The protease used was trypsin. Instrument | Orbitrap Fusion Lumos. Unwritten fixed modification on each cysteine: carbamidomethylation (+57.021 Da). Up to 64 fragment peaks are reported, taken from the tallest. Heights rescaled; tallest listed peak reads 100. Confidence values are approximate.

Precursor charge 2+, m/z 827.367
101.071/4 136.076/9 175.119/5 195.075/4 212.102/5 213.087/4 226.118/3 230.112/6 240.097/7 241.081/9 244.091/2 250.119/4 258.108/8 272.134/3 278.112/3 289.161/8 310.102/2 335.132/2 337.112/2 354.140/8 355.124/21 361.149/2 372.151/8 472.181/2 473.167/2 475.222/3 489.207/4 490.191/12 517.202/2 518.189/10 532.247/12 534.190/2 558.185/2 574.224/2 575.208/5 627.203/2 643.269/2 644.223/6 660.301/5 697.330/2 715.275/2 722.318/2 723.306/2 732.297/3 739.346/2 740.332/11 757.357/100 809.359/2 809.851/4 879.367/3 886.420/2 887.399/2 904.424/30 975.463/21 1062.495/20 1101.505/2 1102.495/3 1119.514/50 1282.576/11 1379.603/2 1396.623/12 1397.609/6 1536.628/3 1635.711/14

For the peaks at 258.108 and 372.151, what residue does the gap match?
The match is asparagine (N): gap 114.043, residue mass 114.043.

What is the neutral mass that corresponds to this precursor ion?
1652.719 Da [(m/z − 1.00728) × 2].

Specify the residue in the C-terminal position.
Arginine, symbol R.

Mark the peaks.
101.071 a1+ | 136.076 immonium Y | 175.119 y1+ | 226.118 int PQ | 230.112 a2+ | 240.097 b2-H2O+ | 241.081 b2-NH3+ | 244.091 int EN | 250.119 int NY-CO | 258.108 b2+ | 272.134 y2-NH3+ | 278.112 int NY | 289.161 y2+ | 335.132 int NYG | 354.140 b3-H2O+ | 355.124 b3-NH3+ | 372.151 b3+ | 475.222 y4+ | 517.202 b4-H2O+ | 518.189 b4-NH3+ | 532.247 y5+ | 574.224 b5-H2O+ | 575.208 b5-NH3+ | 660.301 y6+ | 732.297 b7-H2O+ | 739.346 y7-H2O+ | 740.332 y7-NH3+ | 757.357 y7+ | 879.367 b8-H2O+ | 886.420 y8-H2O+ | 887.399 y8-NH3+ | 904.424 y8+ | 975.463 y9+ | 1062.495 y10+ | 1101.505 y11-H2O+ | 1102.495 y11-NH3+ | 1119.514 y11+ | 1282.576 y12+ | 1379.603 y13-NH3+ | 1396.623 y13+

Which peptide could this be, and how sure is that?
QENYGSAFPQGGENR
Match confidence: confident

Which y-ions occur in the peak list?
y1, y2, y4, y5, y6, y7, y8, y9, y10, y11, y12 and y13.